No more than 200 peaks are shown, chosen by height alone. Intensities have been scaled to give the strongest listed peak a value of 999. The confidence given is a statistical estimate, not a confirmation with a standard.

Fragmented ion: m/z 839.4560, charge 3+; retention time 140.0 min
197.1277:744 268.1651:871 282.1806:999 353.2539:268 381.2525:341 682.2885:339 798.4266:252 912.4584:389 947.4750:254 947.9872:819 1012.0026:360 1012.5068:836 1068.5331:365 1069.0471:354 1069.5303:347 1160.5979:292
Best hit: VPAILEAVESVVGRPAFVSFDADK
Match probability: 60%
Annotation:
682.2885  y6
947.4750  y18++
1012.0026  y19++
1068.5331  y20++
1160.5979  y22++
197.1277  b2
268.1651  b3
381.2525  b4
353.2539  a4
282.1806  internal-PAI
1012.5068  y19++ isotope

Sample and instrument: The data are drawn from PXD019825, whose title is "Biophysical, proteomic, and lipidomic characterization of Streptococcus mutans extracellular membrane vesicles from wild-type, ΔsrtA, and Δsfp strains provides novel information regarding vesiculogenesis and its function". Species of origin: Streptococcus mutans serotype C. Digestion of the proteins employed trypsin. The mass spectrometer used for acquisition was Q Exactive HF.